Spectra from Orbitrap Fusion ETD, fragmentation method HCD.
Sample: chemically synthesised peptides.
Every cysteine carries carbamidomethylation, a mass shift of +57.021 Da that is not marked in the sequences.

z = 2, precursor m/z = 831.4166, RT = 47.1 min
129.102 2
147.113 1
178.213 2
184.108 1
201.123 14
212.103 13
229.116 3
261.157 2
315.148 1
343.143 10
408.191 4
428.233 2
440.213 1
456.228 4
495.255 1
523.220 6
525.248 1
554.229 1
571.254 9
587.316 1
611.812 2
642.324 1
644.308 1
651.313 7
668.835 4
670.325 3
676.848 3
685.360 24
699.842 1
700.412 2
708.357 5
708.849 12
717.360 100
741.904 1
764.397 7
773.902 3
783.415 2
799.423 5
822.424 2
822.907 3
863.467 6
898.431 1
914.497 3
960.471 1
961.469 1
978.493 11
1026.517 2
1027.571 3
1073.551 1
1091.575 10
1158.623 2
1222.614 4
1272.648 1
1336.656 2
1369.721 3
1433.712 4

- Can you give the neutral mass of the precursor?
  1660.819 Da, the result of (m/z minus 1.00728) times 2.

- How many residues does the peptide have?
  It has 14 residues.

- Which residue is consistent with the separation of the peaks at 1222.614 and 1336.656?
  A residue mass of 114.043, that of asparagine (N), matches the observed gap of 114.042.

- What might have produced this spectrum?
  * DIPNMLDVLKDM(+15.99)NK	99%

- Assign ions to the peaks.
  y1+ 147.113 | y2+ 261.157 | y3+ 408.191 | y4+ 523.220 | y5+ 651.313 | y6+ 764.397 | y7+ 863.467 | y8+ 978.493 | y9+ 1091.575 | y10+ 1222.614 | y10++ 611.812 | y11+ 1336.656 | y11++ 668.835 | y12+ 1433.712 | y12++ 717.360 | y13++ 773.902 | b2+ 229.116 | b4+ 440.213 | b5+ 571.254 | b8+ 898.431 | y1-H2O+ 129.102 | y5-CH4SO+ 587.316 | y8-CH4SO+ 914.497 | y8-NH3+ 961.469 | y9-CH4SO+ 1027.571 | y10-CH4SO+ 1158.623 | y11-CH4SO+ 1272.648 | y12-CH4SO+ 1369.721 | y12-CH4SO++ 685.360 | y12-H2O++ 708.357 | y12-NH3++ 708.849 | y13-CH4SO++ 741.904 | b5-NH3+ 554.229 | a2+ 201.123 | prec-CH4SO++ 799.423 | prec-NH3++ 822.907 | int PN-CO 184.108 | int PN 212.103 | int PNM 343.143 | int IPNM 456.228 | int PNMLDV 670.325